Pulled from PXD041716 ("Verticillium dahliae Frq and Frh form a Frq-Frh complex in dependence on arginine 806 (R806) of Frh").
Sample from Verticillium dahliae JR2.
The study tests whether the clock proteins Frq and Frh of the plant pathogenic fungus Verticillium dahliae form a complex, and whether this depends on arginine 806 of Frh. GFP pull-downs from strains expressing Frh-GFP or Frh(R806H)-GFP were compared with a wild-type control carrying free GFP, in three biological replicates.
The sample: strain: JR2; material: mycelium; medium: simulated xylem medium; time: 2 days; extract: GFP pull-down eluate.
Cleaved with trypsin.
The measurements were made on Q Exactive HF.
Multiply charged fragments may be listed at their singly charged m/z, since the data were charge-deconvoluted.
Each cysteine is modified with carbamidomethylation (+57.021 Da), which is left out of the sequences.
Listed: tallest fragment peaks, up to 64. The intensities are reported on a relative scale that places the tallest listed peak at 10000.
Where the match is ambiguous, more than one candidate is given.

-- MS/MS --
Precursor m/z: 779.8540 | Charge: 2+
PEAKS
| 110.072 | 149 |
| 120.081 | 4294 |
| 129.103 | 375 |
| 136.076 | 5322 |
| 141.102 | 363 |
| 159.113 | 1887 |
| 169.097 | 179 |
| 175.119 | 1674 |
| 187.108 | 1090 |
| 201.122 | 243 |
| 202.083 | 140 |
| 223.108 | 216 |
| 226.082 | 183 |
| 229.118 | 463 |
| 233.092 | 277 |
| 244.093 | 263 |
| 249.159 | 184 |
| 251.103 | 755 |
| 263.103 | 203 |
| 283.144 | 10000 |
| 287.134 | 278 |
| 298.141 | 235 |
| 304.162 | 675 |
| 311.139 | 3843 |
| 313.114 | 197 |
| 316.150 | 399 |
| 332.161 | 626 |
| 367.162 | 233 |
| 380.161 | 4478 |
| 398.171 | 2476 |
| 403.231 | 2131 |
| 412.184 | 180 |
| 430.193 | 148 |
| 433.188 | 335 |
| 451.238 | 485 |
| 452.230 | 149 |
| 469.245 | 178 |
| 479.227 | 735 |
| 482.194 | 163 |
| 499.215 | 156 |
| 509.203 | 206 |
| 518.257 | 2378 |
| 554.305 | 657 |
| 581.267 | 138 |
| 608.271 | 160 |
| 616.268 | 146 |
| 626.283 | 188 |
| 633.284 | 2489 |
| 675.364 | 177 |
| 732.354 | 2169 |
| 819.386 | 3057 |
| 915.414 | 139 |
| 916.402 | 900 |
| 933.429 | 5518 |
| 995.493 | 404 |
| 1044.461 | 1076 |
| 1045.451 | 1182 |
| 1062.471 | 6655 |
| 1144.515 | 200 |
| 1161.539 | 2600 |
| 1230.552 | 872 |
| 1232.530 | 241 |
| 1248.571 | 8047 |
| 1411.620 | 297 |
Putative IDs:
#1 FYSVENSVDDVER (99%)
PTMs: none
Matched intensity: 93%
Cleavages seen: 11 of 12
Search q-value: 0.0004
Interpreted peaks: 175.119 is y(1), 304.162 is y(2), 403.231 is y(3), 518.257 is y(4), 633.284 is y(5), 732.354 is y(6), 819.386 is y(7), 933.429 is y(8), 1062.471 is y(9), 1161.539 is y(10), 1248.571 is y(11), 311.139 is b(2), 398.171 is b(3), 626.283 is b(5), 287.134 is y(2)-17, 915.414 is y(8)-18, 916.402 is y(8)-17, 1044.461 is y(9)-18, 1045.451 is y(9)-17, 1144.515 is y(10)-17, 1230.552 is y(11)-18, 380.161 is b(3)-18, 479.227 is b(4)-18, 608.271 is b(5)-18, 283.144 is a(2), 159.113 is internal SV-28, 169.097 is internal SV-18, 187.108 is internal SV, 201.122 is internal VE-28, 202.083 is internal NS, 223.108 is internal YS-28, 226.082 is internal EN-18, 229.118 is internal VE, 233.092 is internal YS-18, 244.093 is internal EN, 251.103 is internal YS, 298.141 is internal SVE-18, 316.150 is internal SVE, 430.193 is internal SVEN, 120.081 is Imm-F, 136.076 is Imm-Y